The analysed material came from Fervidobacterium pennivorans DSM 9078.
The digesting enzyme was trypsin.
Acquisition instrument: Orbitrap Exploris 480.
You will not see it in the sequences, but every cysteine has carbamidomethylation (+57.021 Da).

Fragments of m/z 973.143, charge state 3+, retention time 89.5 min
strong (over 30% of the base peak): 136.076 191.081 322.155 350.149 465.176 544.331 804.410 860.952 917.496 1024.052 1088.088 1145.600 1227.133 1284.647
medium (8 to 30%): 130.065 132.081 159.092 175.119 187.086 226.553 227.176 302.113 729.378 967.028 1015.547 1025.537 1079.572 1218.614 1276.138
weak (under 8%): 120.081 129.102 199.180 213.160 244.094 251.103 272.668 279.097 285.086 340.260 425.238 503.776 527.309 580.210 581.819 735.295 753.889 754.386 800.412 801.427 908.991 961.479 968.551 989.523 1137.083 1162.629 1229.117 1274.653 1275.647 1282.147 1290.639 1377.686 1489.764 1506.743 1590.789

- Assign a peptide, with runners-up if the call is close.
  YWDYDQNVLITNTEGVFVTDNRVR - 99%

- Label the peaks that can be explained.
  175.12: y1+ | 544.33: y4+ | 272.67: y4++ | 503.78: y8++ | 1162.63: y10+ | 581.82: y10++ | 753.89: y13++ | 804.41: y14++ | 860.95: y15++ | 917.50: y16++ | 967.03: y17++ | 1024.05: y18++ | 1088.09: y19++ | 1145.60: y20++ | 1227.13: y21++ | 1284.65: y22++ | 1377.69: y23++ | 350.15: b2+ | 465.18: b3+ | 527.31: y4-NH3+ | 989.52: y8-NH3+ | 1274.65: y11-NH3+ | 1590.79: y14-NH3+ | 908.99: y16-NH3++ | 1015.55: y18-NH3++ | 1079.57: y19-NH3++ | 1137.08: y20-NH3++ | 1218.61: y21-NH3++ | 1275.65: y22-H2O++ | 1276.14: y22-NH3++ | 322.16: a2+ | 199.18: internal-LI-CO | 213.16: internal-VL | 227.18: internal-LI | 244.09: internal-DQ | 251.10: internal-DY-CO | 279.10: internal-DY | 302.11: internal-WD | 120.08: imm F | 136.08: imm Y | 159.09: imm W | 754.39: y13++ iso1

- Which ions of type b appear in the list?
  b2 and b3.

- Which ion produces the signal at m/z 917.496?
  The peak at m/z 917.496 belongs to y16++, i.e. the last 16 residues (LITNTEGVFVTDNRVR), charge 2+.